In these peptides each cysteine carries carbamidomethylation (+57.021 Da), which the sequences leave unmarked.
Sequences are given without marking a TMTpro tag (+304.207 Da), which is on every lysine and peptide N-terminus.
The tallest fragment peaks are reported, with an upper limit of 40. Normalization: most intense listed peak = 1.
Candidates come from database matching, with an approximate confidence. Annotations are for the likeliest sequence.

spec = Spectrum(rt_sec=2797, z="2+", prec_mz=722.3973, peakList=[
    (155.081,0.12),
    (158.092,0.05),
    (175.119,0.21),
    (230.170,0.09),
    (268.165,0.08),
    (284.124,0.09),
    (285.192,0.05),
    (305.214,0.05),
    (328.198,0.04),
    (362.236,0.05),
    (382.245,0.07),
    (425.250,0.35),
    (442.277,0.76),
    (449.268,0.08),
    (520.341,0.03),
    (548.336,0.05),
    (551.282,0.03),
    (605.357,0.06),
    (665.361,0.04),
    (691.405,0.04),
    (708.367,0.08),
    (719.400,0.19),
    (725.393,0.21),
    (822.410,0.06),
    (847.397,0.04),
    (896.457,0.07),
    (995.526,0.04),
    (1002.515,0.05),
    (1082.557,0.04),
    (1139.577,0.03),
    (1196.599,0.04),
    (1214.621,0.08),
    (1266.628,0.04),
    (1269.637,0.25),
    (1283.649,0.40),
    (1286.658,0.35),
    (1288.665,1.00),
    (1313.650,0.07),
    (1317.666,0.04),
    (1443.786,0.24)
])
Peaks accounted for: y4 442.277, y4-NH3 425.250, precursor 1443.786, y1 175.119, y7 725.393, b5 719.400, int PG 155.081, int PGE 284.124, b2 449.268, y7-NH3 708.367, int PGL 268.165, y9 896.457, y8-NH3 822.410, b4 605.357, b8 1002.515, b1 362.236, b3 548.336, y1-NH3 158.092, tag ion 305.214, a5 691.405, y11 1082.557, y3-NH3 328.198, y10 995.526, a3 520.341, int PGEPGL 551.282
Best candidate: GSVGNPGEPGLR
Estimated confidence: 0.99
Precursor mass error: -0.1 ppm | Explained intensity: 54% | Bond coverage: 7 of 11 | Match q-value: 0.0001 | Protein match: Collagen alpha-1(IX) chain (Col9a1, Q05722) | Position in protein: 703-714 | Precursor neutral mass: 1442.780 Da

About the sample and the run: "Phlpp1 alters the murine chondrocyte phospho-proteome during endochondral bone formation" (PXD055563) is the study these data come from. Taxon: Mus musculus. Conditions of this sample: material: chondrocytes; extract: total protein (unenriched); fraction: 07. Proteolysis was carried out with trypsin. These spectra were measured on Orbitrap Fusion Lumos.